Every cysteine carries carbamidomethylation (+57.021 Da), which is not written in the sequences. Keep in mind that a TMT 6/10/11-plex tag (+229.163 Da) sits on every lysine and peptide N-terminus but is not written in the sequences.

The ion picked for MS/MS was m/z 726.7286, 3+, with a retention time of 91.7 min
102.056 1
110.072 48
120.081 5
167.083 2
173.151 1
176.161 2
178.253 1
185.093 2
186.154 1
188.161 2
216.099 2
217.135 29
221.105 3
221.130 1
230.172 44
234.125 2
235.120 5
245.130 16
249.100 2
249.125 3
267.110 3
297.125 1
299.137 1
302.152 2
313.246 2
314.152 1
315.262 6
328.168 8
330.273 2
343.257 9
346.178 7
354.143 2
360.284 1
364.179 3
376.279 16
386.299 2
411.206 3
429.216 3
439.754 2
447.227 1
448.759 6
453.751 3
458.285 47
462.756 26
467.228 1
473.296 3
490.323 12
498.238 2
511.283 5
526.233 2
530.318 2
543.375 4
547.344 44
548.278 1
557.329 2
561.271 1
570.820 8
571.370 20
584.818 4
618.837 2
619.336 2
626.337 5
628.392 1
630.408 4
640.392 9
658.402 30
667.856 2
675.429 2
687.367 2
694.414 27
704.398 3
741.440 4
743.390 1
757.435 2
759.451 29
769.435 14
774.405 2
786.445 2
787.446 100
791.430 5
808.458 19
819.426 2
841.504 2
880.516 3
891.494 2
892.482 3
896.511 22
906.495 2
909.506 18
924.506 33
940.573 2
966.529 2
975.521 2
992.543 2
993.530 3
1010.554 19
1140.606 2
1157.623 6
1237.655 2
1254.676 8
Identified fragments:
| m/z | ion |
|---|---|
| 376.279 | y1 |
| 490.323 | y2 |
| 547.344 | y3 |
| 694.414 | y4 |
| 808.458 | y5 |
| 909.506 | y6 |
| 1010.554 | y7 |
| 1157.623 | y8 |
| 1254.676 | y9 |
| 343.257 | b1 |
| 458.285 | b2 |
| 571.370 | b3 |
| 658.402 | b4 |
| 787.446 | b5 |
| 924.506 | b6 |
| 462.756 | b6++ |
| 511.283 | b7++ |
| 584.818 | b8++ |
| 473.296 | y2-NH3 |
| 530.318 | y3-NH3 |
| 791.430 | y5-NH3 |
| 891.494 | y6-H2O |
| 892.482 | y6-NH3 |
| 992.543 | y7-H2O |
| 993.530 | y7-NH3 |
| 1140.606 | y8-NH3 |
| 1237.655 | y9-NH3 |
| 618.837 | y9-H2O++ |
| 687.367 | y10-H2O++ |
| 640.392 | b4-H2O |
| 769.435 | b5-H2O |
| 906.495 | b6-H2O |
| 453.751 | b6-H2O++ |
| 626.337 | b9-H2O++ |
| 315.262 | a1 |
| 543.375 | a3 |
| 630.408 | a4 |
| 759.451 | a5 |
| 896.511 | a6 |
| 216.099 | internal-TN |
| 217.135 | internal-PF-CO |
| 221.130 | internal-FT-CO |
| 235.120 | internal-HP |
| 245.130 | internal-PF |
| 249.100 | internal-EH-H2O |
| 249.125 | internal-FT |
| 267.110 | internal-EH |
| 328.168 | internal-PFT-H2O |
| 346.178 | internal-PFT |
| 354.143 | internal-SEH |
| 447.227 | internal-PFTT |
| 467.228 | internal-ISEH |
| 561.271 | internal-PFTTN |
| 102.056 | E immonium |
| 110.072 | H immonium |
| 120.081 | F immonium |
| 230.172 | tag ion |
| 619.336 | y9-H2O++ isotope |
Suggested sequence: IDISEHPFTTNFGNK, probability 0.99
Modified residues: only the fixed ones; Monoisotopic mass: 2177.1523 Da; Share of listed intensity explained: 89%; Backbone bonds with an ion: 14 of 14; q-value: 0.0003; Source protein: Metal-dependent carboxypeptidase (Dhaf_2889, B8FXJ3); Measured neutral mass: 2177.164 Da

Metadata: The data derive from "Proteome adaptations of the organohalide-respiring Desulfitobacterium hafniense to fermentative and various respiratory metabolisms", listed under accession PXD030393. The sample was prepared from Desulfitobacterium hafniense DCB-2. The sample: strain: DCB-2; material: cells; extract: OFF-Gel peptide fraction; fraction: 05. Proteolysis was carried out with trypsin. Fragmentation: HCD; instrument: Orbitrap Fusion Lumos.